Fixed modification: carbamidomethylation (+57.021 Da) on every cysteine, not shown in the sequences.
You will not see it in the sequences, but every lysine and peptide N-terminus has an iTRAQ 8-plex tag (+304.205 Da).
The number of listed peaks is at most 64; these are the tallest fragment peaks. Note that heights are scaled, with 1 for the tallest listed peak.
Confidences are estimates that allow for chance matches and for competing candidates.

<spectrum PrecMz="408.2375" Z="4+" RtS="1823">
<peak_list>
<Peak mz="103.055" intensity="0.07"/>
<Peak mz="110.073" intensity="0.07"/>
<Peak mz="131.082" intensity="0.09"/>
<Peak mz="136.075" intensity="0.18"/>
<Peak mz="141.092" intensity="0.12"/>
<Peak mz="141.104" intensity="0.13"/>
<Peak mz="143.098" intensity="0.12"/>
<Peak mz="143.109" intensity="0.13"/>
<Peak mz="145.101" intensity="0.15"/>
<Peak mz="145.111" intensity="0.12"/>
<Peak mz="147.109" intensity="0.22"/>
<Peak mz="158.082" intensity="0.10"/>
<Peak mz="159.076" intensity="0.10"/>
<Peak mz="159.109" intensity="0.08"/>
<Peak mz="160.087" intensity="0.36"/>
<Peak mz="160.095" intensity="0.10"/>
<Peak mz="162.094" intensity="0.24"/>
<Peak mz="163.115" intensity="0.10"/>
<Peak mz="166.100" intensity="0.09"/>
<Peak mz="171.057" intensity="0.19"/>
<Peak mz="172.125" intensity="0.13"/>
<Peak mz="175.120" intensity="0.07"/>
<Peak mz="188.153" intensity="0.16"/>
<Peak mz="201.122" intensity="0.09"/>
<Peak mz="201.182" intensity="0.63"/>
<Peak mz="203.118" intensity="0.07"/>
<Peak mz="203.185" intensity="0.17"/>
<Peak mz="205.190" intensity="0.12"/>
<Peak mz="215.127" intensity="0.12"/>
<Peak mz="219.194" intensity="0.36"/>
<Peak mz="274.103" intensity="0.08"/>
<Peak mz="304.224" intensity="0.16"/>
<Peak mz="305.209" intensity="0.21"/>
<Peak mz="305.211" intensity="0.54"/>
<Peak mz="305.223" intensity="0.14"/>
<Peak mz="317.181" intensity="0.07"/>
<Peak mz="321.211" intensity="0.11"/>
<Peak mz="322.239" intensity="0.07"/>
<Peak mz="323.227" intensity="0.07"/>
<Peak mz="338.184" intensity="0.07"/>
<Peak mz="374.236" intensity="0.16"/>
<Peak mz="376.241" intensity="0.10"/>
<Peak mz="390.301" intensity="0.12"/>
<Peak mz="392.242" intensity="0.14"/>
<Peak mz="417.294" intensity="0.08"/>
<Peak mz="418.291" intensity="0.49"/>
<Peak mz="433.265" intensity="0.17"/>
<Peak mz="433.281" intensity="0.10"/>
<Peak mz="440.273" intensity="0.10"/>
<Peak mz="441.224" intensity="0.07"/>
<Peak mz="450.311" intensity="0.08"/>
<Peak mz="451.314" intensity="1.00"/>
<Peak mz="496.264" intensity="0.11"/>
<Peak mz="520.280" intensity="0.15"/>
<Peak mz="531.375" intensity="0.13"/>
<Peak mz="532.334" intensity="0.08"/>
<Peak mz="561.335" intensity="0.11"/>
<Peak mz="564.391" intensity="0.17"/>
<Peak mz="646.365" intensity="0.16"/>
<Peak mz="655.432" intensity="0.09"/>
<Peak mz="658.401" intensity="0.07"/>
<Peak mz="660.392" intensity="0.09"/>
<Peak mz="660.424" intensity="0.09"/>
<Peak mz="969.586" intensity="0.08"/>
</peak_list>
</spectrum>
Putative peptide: INNFSADIK
Match probability: 0.95
Molecular formula: C59[13C]14H120N18[15N]2O21
Calculated mass: 1628.9347 Da
Source protein: Plastin-3 (Pls3, Q99K51)
Protein positions: 289-297
Species: Mus musculus
Order not shown by the fragments: N3-D7
Peak labels: 451.314 -> y1; 564.391 -> y2; 418.291 -> b1; 532.334 -> b2; 390.301 -> a1; 305.211 -> whole tag

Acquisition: Biological source: Mus musculus. Sample details: material: cultured fibroblast cells; time: 24 h treatment; medium: DMEM with 10% fetal bovine serum; mixed in run: normal NIH-3T3 and Ras-transformed NIH-3T3 cells treated with vehicle (DMSO), geldanamycin, PU-H71 or pochoxime A. Proteins were cut into peptides with trypsin. The peptides were measured on TripleTOF 5600.